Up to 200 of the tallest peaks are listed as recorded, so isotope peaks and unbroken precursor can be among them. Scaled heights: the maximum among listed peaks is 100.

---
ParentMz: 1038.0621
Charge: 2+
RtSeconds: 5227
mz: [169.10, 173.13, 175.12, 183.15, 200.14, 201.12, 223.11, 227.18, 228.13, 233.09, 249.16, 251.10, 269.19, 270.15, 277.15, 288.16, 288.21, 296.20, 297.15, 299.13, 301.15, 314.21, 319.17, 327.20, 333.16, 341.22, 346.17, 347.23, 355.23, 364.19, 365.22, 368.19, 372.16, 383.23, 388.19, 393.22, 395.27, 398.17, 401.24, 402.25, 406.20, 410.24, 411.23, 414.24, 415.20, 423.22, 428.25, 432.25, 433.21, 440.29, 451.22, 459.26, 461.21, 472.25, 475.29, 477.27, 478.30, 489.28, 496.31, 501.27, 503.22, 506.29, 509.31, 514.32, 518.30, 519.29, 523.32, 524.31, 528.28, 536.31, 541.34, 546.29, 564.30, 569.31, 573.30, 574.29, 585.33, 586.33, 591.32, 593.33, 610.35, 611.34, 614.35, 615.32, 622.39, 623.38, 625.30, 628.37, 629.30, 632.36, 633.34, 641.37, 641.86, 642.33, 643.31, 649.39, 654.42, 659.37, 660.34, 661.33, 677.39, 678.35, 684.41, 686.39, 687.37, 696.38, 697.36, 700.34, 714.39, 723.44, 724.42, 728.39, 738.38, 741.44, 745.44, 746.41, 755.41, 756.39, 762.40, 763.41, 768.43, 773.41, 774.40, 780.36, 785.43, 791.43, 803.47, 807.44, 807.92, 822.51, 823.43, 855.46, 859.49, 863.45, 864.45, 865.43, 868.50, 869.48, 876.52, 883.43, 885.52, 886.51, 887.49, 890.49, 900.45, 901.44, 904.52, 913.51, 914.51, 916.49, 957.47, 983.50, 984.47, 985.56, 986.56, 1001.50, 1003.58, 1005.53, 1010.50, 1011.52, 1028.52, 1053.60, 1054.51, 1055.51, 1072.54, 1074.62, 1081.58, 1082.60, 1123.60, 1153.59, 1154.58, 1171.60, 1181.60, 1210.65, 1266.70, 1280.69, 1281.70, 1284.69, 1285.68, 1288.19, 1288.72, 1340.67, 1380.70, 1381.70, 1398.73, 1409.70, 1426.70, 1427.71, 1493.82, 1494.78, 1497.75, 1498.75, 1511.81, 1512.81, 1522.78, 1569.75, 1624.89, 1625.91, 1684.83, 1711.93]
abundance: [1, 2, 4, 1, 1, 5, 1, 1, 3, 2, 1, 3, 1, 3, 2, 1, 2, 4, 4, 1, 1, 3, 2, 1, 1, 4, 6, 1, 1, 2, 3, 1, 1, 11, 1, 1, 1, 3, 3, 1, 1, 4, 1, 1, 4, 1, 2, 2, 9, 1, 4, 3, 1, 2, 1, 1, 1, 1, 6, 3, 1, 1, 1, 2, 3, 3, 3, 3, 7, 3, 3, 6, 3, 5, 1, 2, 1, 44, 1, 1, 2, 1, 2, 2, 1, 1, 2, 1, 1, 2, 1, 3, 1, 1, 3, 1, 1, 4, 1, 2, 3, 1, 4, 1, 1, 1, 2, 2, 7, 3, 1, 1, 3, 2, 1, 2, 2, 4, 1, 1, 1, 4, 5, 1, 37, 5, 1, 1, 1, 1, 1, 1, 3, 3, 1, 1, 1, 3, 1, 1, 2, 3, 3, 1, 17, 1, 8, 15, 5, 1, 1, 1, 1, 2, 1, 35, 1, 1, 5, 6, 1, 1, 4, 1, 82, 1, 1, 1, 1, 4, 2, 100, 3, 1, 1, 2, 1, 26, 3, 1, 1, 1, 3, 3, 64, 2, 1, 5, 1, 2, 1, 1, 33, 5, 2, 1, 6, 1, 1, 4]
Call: YSLSLLNIVATDAQPSNIR
Match confidence: 0.99
Elemental formula: C91H151N25O30
Calculated monoisotopic mass: 2074.1059 Da
Error: +1.8 ppm
Bond coverage: 16 of 18
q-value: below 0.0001
Taxon: Sordaria macrospora
Precursor neutral mass: 2074.110 Da
Order not shown by the fragments: Y1-S2, S16-N17
Fragment ions: 173.13 is SL-CO internal, 175.12 is y1, 200.14 is LN-CO internal, 201.12 is SL internal, 223.11 is a2, 227.18 is LL internal, 228.13 is LN internal, 233.09 is b2-H2O, 251.10 is b2, 270.15 is SLS-H2O internal, 288.16 is SLS internal, 288.21 is y2, 296.20 is LSL-H2O internal, 297.15 is AQP internal, 299.13 is PSN internal, 314.21 is LSL internal, 327.20 is NIV internal, 341.22 is LLN internal, 346.17 is b3-H2O, 364.19 is b3, 401.24 is SLSL internal, 402.25 is SLSL internal M+1, 423.22 is a4, 428.25 is SLLN internal, 433.21 is b4-H2O, 440.29 is LNIV internal, 451.22 is b4, 472.25 is y4-NH3, 489.28 is y4, 536.31 is a5, 546.29 is b5-H2O, 564.30 is b5, 569.31 is y5-NH3, 586.33 is y5, 649.39 is a6, 659.37 is b6-H2O, 677.39 is b6, 696.38 is y6-H2O, 697.36 is y6-NH3, 714.39 is y6, 773.41 is b7-H2O, 774.40 is b7-NH3, 785.43 is y7, 791.43 is b7, 883.43 is y8-NH3, 886.51 is b8-H2O, 887.49 is b8-NH3, 900.45 is y8, 904.52 is b8, 984.47 is y9-NH3, 1001.50 is y9, 1003.58 is b9, 1054.51 is y10-H2O, 1055.51 is y10-NH3, 1072.54 is y10, 1074.62 is b10, 1153.59 is y11-H2O, 1154.58 is y11-H2O M+1, 1171.60 is y11, 1284.69 is y12, 1381.70 is y13-NH3, 1398.73 is y13, 1494.78 is y14-NH3, 1511.81 is y14, 1512.81 is y14 M+1, 1624.89 is y15, 1625.91 is y15 M+1, 1711.93 is y16

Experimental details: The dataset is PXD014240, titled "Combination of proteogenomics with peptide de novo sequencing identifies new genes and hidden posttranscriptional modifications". organism=Sordaria macrospora. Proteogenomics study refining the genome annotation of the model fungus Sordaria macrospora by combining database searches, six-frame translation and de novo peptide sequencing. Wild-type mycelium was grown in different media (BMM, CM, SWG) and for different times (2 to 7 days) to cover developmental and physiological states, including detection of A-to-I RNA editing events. Protein cleavage by trypsin.